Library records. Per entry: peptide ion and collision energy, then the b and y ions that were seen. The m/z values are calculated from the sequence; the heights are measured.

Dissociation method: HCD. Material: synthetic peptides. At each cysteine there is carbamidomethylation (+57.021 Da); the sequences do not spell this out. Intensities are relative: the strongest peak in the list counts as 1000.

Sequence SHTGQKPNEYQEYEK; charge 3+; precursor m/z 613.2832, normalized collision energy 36
• 147.113 — 190 y1;
• 225.098 — 1000 b2;
• 276.155 — 80 y2;
• 326.146 — 110 b3;
• 383.167 — 20 b4;
• 439.219 — 120 y3;
• 490.233 — 20 b9 2+;
• 511.226 — 70 b5;
• 568.261 — 90 y4;
• 571.765 — 40 b10 2+;
• 600.264 — 40 y9 2+;
• 635.794 — 30 b11 2+;
• 639.321 — 40 b6;
• 664.312 — 50 y10 2+;
• 696.320 — 60 y5;
• 700.315 — 30 b12 2+;
• 756.852 — 20 y12 2+;
• 807.376 — 70 y13 2+;
• 859.383 — 110 y6;
• 988.426 — 60 y7;
• 1102.469 — 70 y8;
• 1142.522 — 20 b10;
• 1199.521 — 290 y9;
• 1327.616 — 20 y10

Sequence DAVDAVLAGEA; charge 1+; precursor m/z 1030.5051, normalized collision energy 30
• 187.071 — 150 b2;
• 276.119 — 40 y3;
• 286.140 — 390 b3;
• 347.156 — 30 y4;
• 401.167 — 210 b4;
• 460.240 — 60 y5;
• 472.204 — 1000 b5;
• 571.272 — 510 b6;
• 684.356 — 160 b7;
• 755.393 — 60 b8;
• 812.415 — 30 b9

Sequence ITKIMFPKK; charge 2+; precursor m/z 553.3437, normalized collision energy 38
• 147.113 — 320 y1;
• 215.139 — 110 b2;
• 275.208 — 160 y2;
• 343.234 — 120 b3;
• 372.261 — 1000 y3;
• 446.278 — 80 y7 2+;
• 456.318 — 100 b4;
• 496.802 — 50 y8 2+;
• 519.329 — 310 y4;
• 587.359 — 30 b5;
• 650.369 — 370 y5;
• 734.427 — 40 b6;
• 763.453 — 520 y6;
• 891.548 — 260 y7;
• 992.596 — 150 y8

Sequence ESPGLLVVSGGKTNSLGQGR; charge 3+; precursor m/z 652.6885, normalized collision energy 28
• 217.082 — 86 b2;
• 232.140 — 37 y2;
• 417.220 — 123 y4;
• 484.240 — 37 b5;
• 509.275 — 37 y10 2+;
• 530.305 — 74 y5;
• 537.786 — 210 y11 2+;
• 581.302 — 741 y12 2+;
• 597.324 — 25 b6;
• 617.337 — 74 y6;
• 630.836 — 1000 y13 2+;
• 680.371 — 975 y14 2+;
• 696.393 — 37 b7;
• 731.379 — 99 y7;
• 736.913 — 766 y15 2+;
• 793.455 — 136 y16 2+;
• 821.965 — 272 y17 2+;
• 832.427 — 136 y8;
• 870.492 — 506 y18 2+;
• 1074.565 — 37 y11;
• 1161.597 — 74 y12;
• 1260.666 — 37 y13

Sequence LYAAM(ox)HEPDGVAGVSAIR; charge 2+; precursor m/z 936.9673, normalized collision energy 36
• 175.119 — 80 y1;
• 277.155 — 130 b2;
• 288.203 — 10 y2;
• 348.192 — 120 b3;
• 359.240 — 10 y3;
• 419.229 — 40 b4;
• 446.272 — 30 y4;
• 551.237 — 10 b10 2+;
• 566.264 — 10 b5;
• 602.362 — 50 y6;
• 654.339 — 30 y13 2+;
• 673.399 — 80 y7;
• 703.323 — 30 b6;
• 772.468 — 10 y8;
• 829.489 — 430 y9;
• 832.366 — 40 b7;
• 944.516 — 40 y10;
• 1041.569 — 1000 y11;
• 1170.611 — 210 y12;
• 1307.670 — 160 y13

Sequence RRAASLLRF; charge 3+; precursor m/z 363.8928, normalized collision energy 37
• 157.108 — 570 b2 2+;
• 166.086 — 420 y1;
• 192.627 — 50 b3 2+;
• 228.146 — 250 b4 2+;
• 271.662 — 720 b5 2+;
• 322.187 — 340 y2;
• 328.204 — 720 b6 2+;
• 384.746 — 270 b7 2+;
• 435.271 — 1000 y3;
• 542.316 — 110 b5;
• 548.355 — 440 y4;
• 635.388 — 430 y5;
• 655.400 — 230 b6;
• 706.425 — 150 y6;
• 768.484 — 60 b7;
• 777.462 — 90 y7

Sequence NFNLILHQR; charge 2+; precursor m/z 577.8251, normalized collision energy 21
• 175.119 — 171 y1;
• 262.119 — 732 b2;
• 303.178 — 317 y2;
• 376.162 — 342 b3;
• 390.248 — 24 y6 2+;
• 440.236 — 634 y3;
• 447.269 — 634 y7 2+;
• 489.246 — 561 b4;
• 520.804 — 366 y8 2+;
• 553.320 — 1000 y4;
• 602.330 — 366 b5;
• 666.405 — 902 y5;
• 715.414 — 122 b6;
• 779.489 — 390 y6;
• 852.473 — 195 b7;
• 893.532 — 683 y7;
• 980.531 — 98 b8

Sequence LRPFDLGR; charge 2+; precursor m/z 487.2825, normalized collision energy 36
• 175.119 — 292 y1;
• 232.140 — 42 y2;
• 270.192 — 312 b2;
• 345.224 — 875 y3;
• 352.690 — 167 y6 2+;
• 430.741 — 52 y7 2+;
• 460.251 — 115 y4;
• 514.314 — 31 b4;
• 607.320 — 135 y5;
• 629.341 — 698 b5;
• 704.373 — 1000 y6;
• 742.425 — 52 b6;
• 799.446 — 94 b7

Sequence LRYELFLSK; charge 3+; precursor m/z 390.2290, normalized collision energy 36
• 147.113 — 340 y1;
• 234.145 — 920 y2;
• 247.652 — 10 y4 2+;
• 270.192 — 390 b2;
• 281.653 — 20 b4 2+;
• 347.229 — 340 y3;
• 433.256 — 160 b3;
• 494.297 — 180 y4;
• 562.298 — 1000 b4;
• 607.381 — 20 y5;
• 675.382 — 150 b5;
• 822.451 — 20 b6

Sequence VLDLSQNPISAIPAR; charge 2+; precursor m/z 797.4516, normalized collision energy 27
• 175.119 — 50 y1;
• 213.160 — 90 b2;
• 246.156 — 20 y2;
• 328.187 — 380 b3;
• 343.209 — 1000 y3;
• 441.271 — 70 b4;
• 456.293 — 170 y4;
• 469.775 — 10 y9 2+;
• 527.330 — 120 y5;
• 528.303 — 50 b5;
• 533.804 — 20 y10 2+;
• 577.320 — 20 y11 2+;
• 614.362 — 220 y6;
• 633.862 — 20 y12 2+;
• 656.361 — 60 b6;
• 691.375 — 10 y13 2+;
• 727.446 — 50 y7;
• 770.404 — 150 b7;
• 824.499 — 930 y8;
• 867.457 — 20 b8;
• 938.542 — 420 y9;
• 980.541 — 40 b9;
• 1066.600 — 220 y10;
• 1138.610 — 50 b11;
• 1153.632 — 390 y11;
• 1251.694 — 70 b12;
• 1266.716 — 60 y12;
• 1381.743 — 140 y13

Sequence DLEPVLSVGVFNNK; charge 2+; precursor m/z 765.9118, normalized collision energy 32
• 147.113 — 50 y1;
• 229.118 — 960 b2;
• 261.156 — 140 y2;
• 358.161 — 250 b3;
• 375.199 — 250 y3;
• 455.214 — 90 b4;
• 522.267 — 500 y4;
• 554.282 — 80 b5;
• 587.335 — 370 y11 2+;
• 621.336 — 140 y5;
• 667.366 — 50 b6;
• 678.357 — 830 y6;
• 754.398 — 20 b7;
• 777.425 — 370 y7;
• 864.457 — 1000 y8;
• 910.488 — 10 b9;
• 977.541 — 910 y9;
• 1076.610 — 170 y10;
• 1156.625 — 100 b11;
• 1173.663 — 960 y11;
• 1302.705 — 40 y12

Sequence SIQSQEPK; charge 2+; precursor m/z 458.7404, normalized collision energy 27
• 147.113 — 10 y1;
• 201.123 — 310 b2;
• 244.166 — 250 y2;
• 329.182 — 50 b3;
• 358.682 — 110 y6 2+;
• 373.208 — 30 y3;
• 415.224 — 30 y7 2+;
• 501.267 — 40 y4;
• 588.299 — 400 y5;
• 716.357 — 1000 y6